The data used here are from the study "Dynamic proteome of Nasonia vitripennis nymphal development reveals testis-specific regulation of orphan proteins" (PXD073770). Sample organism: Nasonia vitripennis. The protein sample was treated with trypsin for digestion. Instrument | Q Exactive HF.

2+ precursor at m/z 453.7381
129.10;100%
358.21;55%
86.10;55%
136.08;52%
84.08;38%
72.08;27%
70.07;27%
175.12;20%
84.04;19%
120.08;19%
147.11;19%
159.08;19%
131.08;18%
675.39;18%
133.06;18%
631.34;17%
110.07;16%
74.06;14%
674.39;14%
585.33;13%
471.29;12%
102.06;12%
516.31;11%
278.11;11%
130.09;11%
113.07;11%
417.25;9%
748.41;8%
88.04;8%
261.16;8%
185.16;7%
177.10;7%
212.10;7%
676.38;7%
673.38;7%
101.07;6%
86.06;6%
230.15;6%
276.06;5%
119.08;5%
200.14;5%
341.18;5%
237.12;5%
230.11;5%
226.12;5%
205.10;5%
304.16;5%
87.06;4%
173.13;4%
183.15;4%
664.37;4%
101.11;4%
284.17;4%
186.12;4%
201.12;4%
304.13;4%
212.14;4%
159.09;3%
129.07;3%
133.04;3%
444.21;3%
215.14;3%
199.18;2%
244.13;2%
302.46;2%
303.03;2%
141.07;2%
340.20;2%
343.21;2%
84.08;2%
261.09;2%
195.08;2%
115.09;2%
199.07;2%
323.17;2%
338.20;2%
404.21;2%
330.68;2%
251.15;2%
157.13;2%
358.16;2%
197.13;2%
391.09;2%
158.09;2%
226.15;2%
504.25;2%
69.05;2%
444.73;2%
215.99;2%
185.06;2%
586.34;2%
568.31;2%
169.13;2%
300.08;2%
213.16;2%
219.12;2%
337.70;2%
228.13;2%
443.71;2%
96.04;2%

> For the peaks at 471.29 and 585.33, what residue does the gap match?
The spacing comes out at 114.04. That corresponds to asparagine (N), residue mass 114.04.

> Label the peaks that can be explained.
129.10 y1-H2O; 358.21 y3; 86.10 imm. L/I; 136.08 imm. Y; 84.08 imm. K-NH3; 70.07 imm. P; 147.11 y1; 159.08 b2; 131.08 a2; 74.06 imm. T; 585.33 y5; 471.29 y4; 130.09 y1-NH3; 748.41 y6; 261.16 y2; 341.18 y3-NH3; 87.06 imm. N; 101.11 imm. K; 304.13 b3-H2O; 244.13 y2-NH3; 141.07 b2-H2O; 340.20 y3-H2O; 444.73 prec-H2O++; 568.31 y5-NH3

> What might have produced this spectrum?
GTYNIPNK (confidence 99%)
Looks chimeric with: DC(+57.02)DVIER/2 at m/z 453.70, with 175.12 y1; 276.06 b2; 304.16 y2; 391.09 b3; 417.25 y3; 516.31 y4; 631.34 y5